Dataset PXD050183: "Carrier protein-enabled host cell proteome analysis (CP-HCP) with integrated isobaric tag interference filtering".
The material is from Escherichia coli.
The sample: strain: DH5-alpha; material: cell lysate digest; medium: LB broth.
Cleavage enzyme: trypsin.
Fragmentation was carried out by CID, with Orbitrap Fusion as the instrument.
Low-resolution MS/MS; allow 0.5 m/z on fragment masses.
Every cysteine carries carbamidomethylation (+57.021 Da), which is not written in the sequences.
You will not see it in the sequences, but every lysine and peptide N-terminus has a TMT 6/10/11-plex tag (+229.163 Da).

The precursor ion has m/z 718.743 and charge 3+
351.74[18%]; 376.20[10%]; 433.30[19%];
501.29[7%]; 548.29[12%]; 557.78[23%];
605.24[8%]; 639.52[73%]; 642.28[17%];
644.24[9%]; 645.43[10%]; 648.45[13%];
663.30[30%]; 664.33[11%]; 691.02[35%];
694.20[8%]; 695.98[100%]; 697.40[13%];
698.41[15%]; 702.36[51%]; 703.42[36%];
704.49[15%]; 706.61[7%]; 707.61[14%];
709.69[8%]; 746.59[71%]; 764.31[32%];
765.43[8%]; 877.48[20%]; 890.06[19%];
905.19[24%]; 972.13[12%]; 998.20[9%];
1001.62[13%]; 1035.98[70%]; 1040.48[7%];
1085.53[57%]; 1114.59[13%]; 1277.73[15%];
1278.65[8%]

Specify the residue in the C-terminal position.
Lysine, symbol K.

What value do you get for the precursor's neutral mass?
2153.207 Da, i.e. (m/z − 1.00728) × 3.

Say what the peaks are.
  376.20 y1
  433.30 y2
  501.29 b8++
  548.29 y3
  557.78 b9++
  639.52 b10++
  645.43 y4-H2O
  663.30 y4
  664.33 y4 iso1
  695.98 b11++
  746.59 b12++
  764.31 y5
  765.43 y5 iso1
  877.48 y6
  890.06 b15++
  1001.62 b8
  1040.48 y7
  1114.59 b9
  1277.73 b10
  1278.65 b10 iso1

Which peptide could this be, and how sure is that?
TVLTNSGVLYITDDGK (prob. 0.99)